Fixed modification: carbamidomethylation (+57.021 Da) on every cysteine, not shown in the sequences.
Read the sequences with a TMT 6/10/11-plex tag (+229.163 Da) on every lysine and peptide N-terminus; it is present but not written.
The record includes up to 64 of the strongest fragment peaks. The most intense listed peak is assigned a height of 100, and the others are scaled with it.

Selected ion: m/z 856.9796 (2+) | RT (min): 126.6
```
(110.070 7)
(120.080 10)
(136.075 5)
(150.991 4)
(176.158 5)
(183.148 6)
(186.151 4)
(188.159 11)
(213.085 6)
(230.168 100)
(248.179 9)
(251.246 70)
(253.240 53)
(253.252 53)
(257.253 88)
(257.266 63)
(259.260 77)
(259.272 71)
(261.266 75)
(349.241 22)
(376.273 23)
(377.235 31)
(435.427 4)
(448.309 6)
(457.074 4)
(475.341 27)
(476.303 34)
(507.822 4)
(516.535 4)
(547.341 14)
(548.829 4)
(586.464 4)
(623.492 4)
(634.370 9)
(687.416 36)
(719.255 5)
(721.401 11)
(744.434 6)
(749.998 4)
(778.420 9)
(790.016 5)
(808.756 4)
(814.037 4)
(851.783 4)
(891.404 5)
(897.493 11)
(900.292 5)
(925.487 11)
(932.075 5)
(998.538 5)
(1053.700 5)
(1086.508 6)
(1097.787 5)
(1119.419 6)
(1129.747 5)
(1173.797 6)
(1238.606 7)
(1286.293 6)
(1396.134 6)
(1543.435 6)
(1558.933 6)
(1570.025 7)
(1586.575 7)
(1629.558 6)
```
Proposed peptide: FVASSGFTPDVK [near certain]
Formula: C74[13C]8H127N15[15N]2O22
Theoretical neutral mass: 1711.9551 Da
Mass error: -6.1 ppm
Intensity explained: 32%
Bonds covered: 10 of 11
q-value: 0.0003
Protein's organism: Mytilus galloprovincialis
Observed mass: 1711.945 Da
Residues the ladder does not order: P9-D10
Ion assignments: [(230.17, "tag ion"), (687.42, "y4"), (476.30, "b2"), (377.24, "b1"), (475.34, "y2"), (376.27, "y1"), (349.24, "a1"), (547.34, "b3"), (925.49, "b7"), (897.49, "a7"), (721.40, "b5"), (120.08, "imm F"), (634.37, "b4"), (778.42, "b6"), (1238.61, "b10"), (448.31, "a2")]

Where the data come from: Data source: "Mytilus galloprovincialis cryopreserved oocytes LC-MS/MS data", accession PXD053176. Source species: Mytilus galloprovincialis. Digest: trypsin. MS/MS acquired on LTQ Orbitrap Elite.